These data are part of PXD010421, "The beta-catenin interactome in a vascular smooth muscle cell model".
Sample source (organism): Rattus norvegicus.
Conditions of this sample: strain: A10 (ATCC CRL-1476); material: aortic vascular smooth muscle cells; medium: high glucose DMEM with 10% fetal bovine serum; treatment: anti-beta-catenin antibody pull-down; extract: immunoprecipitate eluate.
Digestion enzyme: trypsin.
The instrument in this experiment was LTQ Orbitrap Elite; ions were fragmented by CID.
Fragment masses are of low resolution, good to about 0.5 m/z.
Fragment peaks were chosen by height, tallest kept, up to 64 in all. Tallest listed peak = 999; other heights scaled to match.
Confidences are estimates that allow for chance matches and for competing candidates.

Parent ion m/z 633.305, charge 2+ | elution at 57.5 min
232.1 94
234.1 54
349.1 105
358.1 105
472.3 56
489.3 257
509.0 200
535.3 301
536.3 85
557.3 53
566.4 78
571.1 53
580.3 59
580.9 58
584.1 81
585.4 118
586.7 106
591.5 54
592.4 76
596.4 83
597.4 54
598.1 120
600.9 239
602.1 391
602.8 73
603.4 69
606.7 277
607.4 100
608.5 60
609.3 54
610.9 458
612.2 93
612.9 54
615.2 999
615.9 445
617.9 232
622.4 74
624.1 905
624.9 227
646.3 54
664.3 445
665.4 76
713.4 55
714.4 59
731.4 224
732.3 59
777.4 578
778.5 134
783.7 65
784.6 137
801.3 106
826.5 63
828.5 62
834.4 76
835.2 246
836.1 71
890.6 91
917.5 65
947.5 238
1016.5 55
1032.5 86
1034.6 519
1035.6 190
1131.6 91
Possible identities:
  (+57.02)-SSSGLLEWDSK	about even, 55%
Annotation: 232.1 [b2], 234.1 [y2], 349.1 [y3], 358.1 [b4-H2O], 489.3 [b5], 535.3 [y4], 536.3 [y4 isotope], 624.1 [p-H2O(2+)], 646.3 [y5-H2O], 664.3 [y5], 665.4 [y5 isotope], 713.4 [b7-H2O], 714.4 [b7-NH3], 731.4 [b7], 732.3 [b7 isotope], 777.4 [y6], 778.5 [y6 isotope], 890.6 [y7], 917.5 [b8], 947.5 [y8], 1016.5 [y9-H2O], 1032.5 [b9], 1034.6 [y9], 1035.6 [y9 isotope]